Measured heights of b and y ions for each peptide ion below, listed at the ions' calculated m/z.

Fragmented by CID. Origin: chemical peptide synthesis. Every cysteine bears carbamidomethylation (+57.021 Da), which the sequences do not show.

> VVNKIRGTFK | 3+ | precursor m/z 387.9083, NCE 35
147.1128 13 y1
198.1181 2 y3++
199.1441 54 b2
294.1812 3 y2
304.6794 6 y5++
313.1870 8 b3
355.7372 14 b6++
361.2214 40 y6++
395.2289 1 y3
425.2689 41 y7++
441.2820 3 b4
452.2504 7 y4
482.2903 999 y8++
508.3060 27 b9++
531.8246 271 y9++
554.3661 2 b5
608.3515 4 y5
710.4672 1 b6
721.4355 12 y6
849.5305 1 y7
868.5363 1 b8
963.5734 1 y8

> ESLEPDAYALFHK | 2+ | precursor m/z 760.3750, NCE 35
217.0819 1 b2
284.1717 33 y2
330.1660 20 b3
389.7159 1 y6++
425.2345 5 y7++
431.2401 70 y3
459.2086 81 b4
482.7480 3 y8++
531.2744 257 y9++
544.3242 43 y4
556.2613 2 b5
595.7957 42 y10++
615.3613 67 y5
652.3377 39 y11++
671.2883 14 b6
687.3223 10 b12++
742.3254 83 b7
778.4246 77 y6
849.4617 87 y7
905.3887 14 b8
964.4887 32 y8
976.4258 11 b9
1061.5415 999 y9
1089.5099 17 b10
1190.5841 61 y10
1236.5782 13 b11
1303.6681 9 y11
1373.6372 18 b12
1390.7002 1 y12

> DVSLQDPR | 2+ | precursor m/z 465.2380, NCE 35
175.1190 15 y1
215.1026 323 b2
258.1323 4 y4++
272.1717 491 y2
302.1347 82 b3
314.6743 5 y5++
358.1903 155 y6++
387.1987 171 y3
407.7245 18 y7++
415.2187 93 b4
515.2573 371 y4
543.2773 90 b5
628.3413 106 y5
658.3043 307 b6
715.3734 999 y6
755.3570 9 b7
814.4418 1 y7

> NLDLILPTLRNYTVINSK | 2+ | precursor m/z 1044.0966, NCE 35
343.1612 98 b3
348.1878 119 y3
456.2453 250 b4
461.2718 198 y4
560.3402 47 y5
569.3293 229 b5
575.3531 5 b10++
604.3433 3 y10++
632.3746 3 b11++
661.3879 84 y6
682.4134 151 b6
703.3936 117 y12++
713.9062 17 b12++
759.9355 178 y13++
764.4301 14 b13++
779.4662 4 b7
813.9643 18 b14++
816.4776 102 y14++
824.4512 22 y7
870.5063 35 b15++
873.0197 999 y15++
880.5139 26 b8
927.5278 42 b16++
930.5331 246 y16++
938.4942 98 y8
971.0438 15 b17++
993.5979 21 b9
1094.5953 92 y9
1149.6990 46 b10
1207.6793 35 y10
1263.7419 44 b11
1308.7271 56 y11
1405.7798 945 y12
1426.8053 111 b12
1518.8639 341 y13
1527.8529 71 b13
1626.9214 252 b14
1631.9479 78 y14
1740.0055 219 b15
1745.0320 17 y15
1854.0483 56 b16
1860.0590 11 y16
1941.0804 8 b17
1973.1429 2 y17

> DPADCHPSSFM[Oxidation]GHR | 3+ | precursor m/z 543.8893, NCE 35
175.1190 15 y1
185.1033 76 y3++
213.0870 80 b2
258.6210 10 y4++
284.1241 88 b3
312.1779 8 y2
332.1552 13 y5++
348.6239 10 b6++
369.1993 32 y3
375.6712 8 y6++
397.1503 3 b7++
399.1510 114 b4
419.1872 4 y7++
440.6663 17 b8++
467.7136 238 y8++
484.1823 77 b9++
516.2347 90 y4
536.2431 62 y9++
557.7166 9 b10++
559.1817 18 b5
616.2584 382 y10++
631.2343 21 b11++
663.3032 17 y5
673.7719 643 y11++
696.2406 96 b6
709.2904 999 y12++
728.2744 39 b13++
750.3351 37 y6
757.8168 28 y13++
837.3672 15 y7
880.3254 3 b8
934.4200 47 y8
967.3574 4 b9
1071.4789 1 y9
1114.4258 2 b10
1346.5365 1 y11

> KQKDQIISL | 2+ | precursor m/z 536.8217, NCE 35
219.1339 416 y2
250.6450 3 b4++
257.1608 55 b2
332.2180 94 y3
371.2163 128 b6++
385.2558 54 b3
427.7584 999 b7++
445.3021 37 y4
471.2744 467 b8++
472.7742 34 y8++
500.2827 144 b4
573.3607 102 y5
628.3413 106 b5
688.3876 13 y6
741.4254 394 b6
816.4825 133 y7
854.5094 736 b7
941.5414 38 b8
944.5411 282 y8

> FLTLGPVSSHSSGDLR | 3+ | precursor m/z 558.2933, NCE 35
175.1190 9 y1
202.1186 1 y3++
261.1598 87 b2
274.1454 1 y5++
288.2030 194 y2
317.6614 4 y6++
362.2074 53 b3
386.1908 3 y7++
403.2299 7 y3
460.2514 9 y4
473.2229 20 y9++
475.2915 34 b4
520.2822 4 b10++
522.7571 5 y10++
532.3130 32 b5
547.2834 10 y5
563.7982 2 b11++
571.2834 87 y11++
599.7942 487 y12++
607.3142 6 b12++
629.3657 1 b6
634.3155 11 y6
656.3362 204 y13++
693.3384 89 b14++
706.8600 999 y14++
728.4341 5 b7
763.4021 18 y15++
771.3744 2 y7
815.4662 3 b8
858.4064 3 y8
902.4982 1 b9
945.4385 2 y9
1044.5068 1 y10
1126.5891 5 b11
1198.5811 1 y12

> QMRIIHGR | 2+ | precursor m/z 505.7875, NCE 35
175.1190 523 y1
232.1404 256 y2
260.1064 101 b2
265.1494 57 b4++
298.1874 80 y5++
369.1993 830 y3
376.2379 542 y6++
390.2209 510 b6++
416.2075 300 b3
418.7316 448 b7++
482.2834 999 y4
529.2915 227 b4
595.3674 676 y5
642.3755 507 b5
751.4686 696 y6
779.4345 389 b6
836.4559 949 b7
882.5090 161 y7

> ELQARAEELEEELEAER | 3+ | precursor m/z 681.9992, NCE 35
243.1339 47 b2
304.1616 217 y2
309.1663 32 y5++
371.1925 19 b3
373.6876 16 y6++
375.1987 650 y3
438.2089 40 y7++
464.2302 75 b8++
502.7302 68 y8++
504.2412 999 y4
520.7722 217 b9++
559.2722 75 y9++
585.2935 385 b10++
598.3307 29 b5
617.3253 645 y5
649.8148 485 b11++
714.3361 996 b12++
746.3679 368 y6
770.8781 961 b13++
798.4105 96 b7
801.8839 14 y13++
835.3994 982 b14++
837.4025 77 y14++
870.9180 636 b15++
875.4105 449 y7
901.4318 140 y15++
927.4531 154 b8
1004.4531 187 y8
1040.5371 124 b9
1117.5371 18 y9
1169.5797 96 b10
1298.6223 25 b11
1427.6649 13 b12
1540.7489 2 b13

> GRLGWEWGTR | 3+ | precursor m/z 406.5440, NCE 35
164.1106 1 b3++
167.0977 3 y3++
175.1190 26 y1
192.6213 2 b4++
214.1299 22 b2
260.1373 510 y4++
276.1666 49 y2
285.6610 163 b5++
324.6586 58 y5++
327.2139 74 b3
333.1881 641 y3
350.1823 732 b6++
384.2354 63 b4
417.6983 13 y6++
443.2219 999 b7++
446.2090 6 y7++
471.7327 85 b8++
502.7511 32 y8++
519.2674 673 y4
522.2565 17 b9++
570.3147 125 b5
580.8016 7 y9++
648.3100 39 y5
699.3573 332 b6
885.4366 1 b7
942.4581 1 b8

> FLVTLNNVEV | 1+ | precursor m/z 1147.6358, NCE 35
346.1973 4 y3
360.2282 10 b3
460.2402 9 y4
461.2758 16 b4
574.2831 144 y5
574.3599 144 b5
687.3672 119 y6
688.4028 77 b6
788.4149 201 y7
802.4457 168 b7
887.4833 82 y8
901.5142 999 b8
1000.5673 6 y9
1030.5568 522 b9